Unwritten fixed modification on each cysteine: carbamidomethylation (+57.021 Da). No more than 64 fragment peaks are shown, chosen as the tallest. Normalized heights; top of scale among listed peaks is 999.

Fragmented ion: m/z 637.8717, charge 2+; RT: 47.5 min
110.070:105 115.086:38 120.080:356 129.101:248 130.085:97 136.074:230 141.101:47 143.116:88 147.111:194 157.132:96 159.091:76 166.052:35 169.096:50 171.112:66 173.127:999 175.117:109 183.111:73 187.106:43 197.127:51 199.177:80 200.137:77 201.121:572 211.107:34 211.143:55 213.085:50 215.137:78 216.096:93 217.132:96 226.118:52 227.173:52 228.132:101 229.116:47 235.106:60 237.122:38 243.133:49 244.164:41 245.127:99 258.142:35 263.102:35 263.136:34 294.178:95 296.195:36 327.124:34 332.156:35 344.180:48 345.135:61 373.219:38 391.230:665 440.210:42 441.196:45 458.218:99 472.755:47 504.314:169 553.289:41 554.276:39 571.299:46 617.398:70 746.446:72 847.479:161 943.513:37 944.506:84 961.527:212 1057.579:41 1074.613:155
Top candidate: SLLNTEILPFK, probability 0.99
Modified residues: none
Theoretical neutral mass: 1273.7282 Da
Mass error: +0.5 ppm
Explained intensity: 75%
Bonds covered: 8 of 10
Residues whose order the peaks leave open: S1-L2, T5-E6
Peaks accounted for:
120.080,immonium F
129.101,y1-H2O
130.085,y1-NH3
147.111,y1
173.127,a2
183.111,b2-H2O
199.177,int LL-CO
200.137,int LN-CO
201.121,b2
211.143,int LP
215.137,int EI-CO
216.096,int NT
217.132,int PF-CO
227.173,int LL
228.132,int LN
243.133,int EI
245.127,int PF
294.178,y2
296.195,b3-H2O
327.124,int NTE-H2O
344.180,int TEI
345.135,int NTE
373.219,y3-H2O
391.230,y3
458.218,int LNTE
472.755,y8-NH3²⁺
504.314,y4
617.398,y5
847.479,y7
943.513,y8-H2O
944.506,y8-NH3
961.527,y8
1057.579,y9-NH3
1074.613,y9

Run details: Recorded for this sample: organism: human gut metagenome; material: feces (ex vivo cultured gut microbiota). Digestion: trypsin. Instrument: Orbitrap Exploris 480 (fragmentation by HCD).